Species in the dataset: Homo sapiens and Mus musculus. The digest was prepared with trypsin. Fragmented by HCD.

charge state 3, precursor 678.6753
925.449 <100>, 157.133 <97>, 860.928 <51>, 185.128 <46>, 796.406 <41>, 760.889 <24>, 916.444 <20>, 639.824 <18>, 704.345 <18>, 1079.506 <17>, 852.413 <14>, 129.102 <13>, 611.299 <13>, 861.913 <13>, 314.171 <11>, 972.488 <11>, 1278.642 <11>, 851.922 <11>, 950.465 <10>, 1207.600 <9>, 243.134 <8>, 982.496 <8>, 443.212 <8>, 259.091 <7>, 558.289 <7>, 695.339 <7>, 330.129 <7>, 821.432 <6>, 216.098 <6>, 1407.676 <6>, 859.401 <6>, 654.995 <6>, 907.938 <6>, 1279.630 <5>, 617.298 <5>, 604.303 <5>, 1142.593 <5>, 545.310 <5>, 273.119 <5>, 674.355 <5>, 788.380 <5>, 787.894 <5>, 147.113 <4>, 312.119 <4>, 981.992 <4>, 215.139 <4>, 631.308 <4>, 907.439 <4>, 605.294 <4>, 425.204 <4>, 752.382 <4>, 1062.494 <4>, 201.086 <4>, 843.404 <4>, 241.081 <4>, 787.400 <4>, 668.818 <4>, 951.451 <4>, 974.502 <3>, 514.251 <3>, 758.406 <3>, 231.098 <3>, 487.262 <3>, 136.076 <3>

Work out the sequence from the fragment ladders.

Precursor m/z = 678.6753, charge = 3+, neutral mass = 2033.004 Da.

The y series is read from the C-terminus and starts from water plus a proton (19.018):
y1 147.113: +128.095 = K
y? 545.310: +398.197 = an unassigned stretch
y? 674.355: +129.045 = E
y? 821.432: +147.077 = F
y? 950.465: +129.033 = E
y? 1079.506: +129.041 = E
y? 1207.600: +128.094 = K
y? 1278.642: +71.042 = A
y? 1407.676: +129.034 = E
Subtract the last y ion from the whole peptide (MH+): 626.34 = an unassigned stretch

Reading from the N-terminal end, the b series starts at a proton (1.007):
b2 185.128: +184.121 = tentatively A + L/I, order unknown
b3 314.171: +129.043 = E
b4 443.212: +129.041 = E
b5 514.251: +71.039 = A

The complement of y 1407.676 lies 113.09 from b 514.251: L/I

Sequence with mass gaps: [gap 184.121]EEALEAKEEFE[gap 398.197]K. Any L could be I.

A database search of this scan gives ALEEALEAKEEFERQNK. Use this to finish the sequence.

AL accounts for the 184.121 gap (calc. 184.121).
RQN accounts for the 398.197 gap (calc. 398.203).
Its calculated mass is 2033.007 Da, and the precursor gives 2033.004.

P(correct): 99%
Peak identities:
* 147.113 = y1
* 545.310 = y4
* 674.355 = y5
* 821.432 = y6
* 950.465 = y7
* 1079.506 = y8
* 1207.600 = y9
* 604.303 = y9²⁺
* 1278.642 = y10
* 639.824 = y10²⁺
* 1407.676 = y11
* 704.345 = y11²⁺
* 760.889 = y12²⁺
* 796.406 = y13²⁺
* 860.928 = y14²⁺
* 925.449 = y15²⁺
* 617.298 = y15³⁺
* 981.992 = y16²⁺
* 654.995 = y16³⁺
* 185.128 = b2
* 314.171 = b3
* 443.212 = b4
* 514.251 = b5
* 129.102 = y1-H2O
* 1062.494 = y8-NH3
* 631.308 = y10-NH3²⁺
* 695.339 = y11-H2O²⁺
* 752.382 = y12-NH3²⁺
* 787.400 = y13-H2O²⁺
* 787.894 = y13-NH3²⁺
* 851.922 = y14-H2O²⁺
* 852.413 = y14-NH3²⁺
* 916.444 = y15-H2O²⁺
* 425.204 = b4-H2O
* 157.133 = a2
* 201.086 = int EA
* 215.139 = int LE-CO
* 231.098 = int EE-CO
* 241.081 = int EE-H2O
* 243.134 = int LE
* 259.091 = int EE
* 312.119 = int EEA-H2O
* 330.129 = int EEA
* 982.496 = y16²⁺ isotope